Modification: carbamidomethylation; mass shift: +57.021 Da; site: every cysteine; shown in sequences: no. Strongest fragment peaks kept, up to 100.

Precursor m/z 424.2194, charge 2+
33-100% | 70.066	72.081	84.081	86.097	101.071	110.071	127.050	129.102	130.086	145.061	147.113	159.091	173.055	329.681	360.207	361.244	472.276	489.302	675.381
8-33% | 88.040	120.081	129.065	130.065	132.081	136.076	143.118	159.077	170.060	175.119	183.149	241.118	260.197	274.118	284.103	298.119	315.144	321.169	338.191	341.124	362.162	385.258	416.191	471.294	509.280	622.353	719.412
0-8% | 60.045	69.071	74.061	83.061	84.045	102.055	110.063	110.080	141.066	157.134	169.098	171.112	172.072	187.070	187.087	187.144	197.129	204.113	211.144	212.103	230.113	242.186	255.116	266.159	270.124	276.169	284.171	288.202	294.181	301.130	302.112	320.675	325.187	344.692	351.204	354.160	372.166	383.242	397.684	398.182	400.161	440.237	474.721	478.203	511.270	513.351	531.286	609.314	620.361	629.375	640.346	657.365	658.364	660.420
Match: GDWQTLK
Estimated probability: 0.98
Modifications: none; Monoisotopic mass: 846.4236 Da; Precursor mass error: +0.8 ppm; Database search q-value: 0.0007; Organism: Amycolatopsis mediterranei; Neutral mass: 846.424 Da
Peak labels: 159.09 (immonium W), 147.11 (y1), 86.10 (immonium L/I), 675.38 (y5), 129.10 (y1-H2O), 84.08 (immonium K-NH3), 145.06 (a2), 361.24 (y3), 101.07 (immonium Q), 489.30 (y4), 329.68 (y5-NH3^2+), 173.06 (b2), 472.28 (y4-NH3), 130.09 (y1-NH3), 260.20 (y2), 471.29 (y4-H2O), 315.14 (internal WQ), 338.19 (y5^2+), 274.12 (internal DW-CO), 416.19 (internal WQT), 88.04 (immonium D), 341.12 (b3-H2O), 398.18 (internal WQT-H2O), 74.06 (immonium T), 84.05 (immonium Q-NH3), 212.10 (internal QT-H2O), 230.11 (internal QT), 302.11 (internal DW), 657.37 (y5-H2O), 242.19 (y2-H2O)

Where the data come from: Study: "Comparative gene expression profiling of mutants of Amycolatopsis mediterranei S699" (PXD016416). The sample derives from Amycolatopsis mediterranei S699. Sample details: material: cells. Proteolysis was carried out with trypsin. Spectrometer: Q Exactive.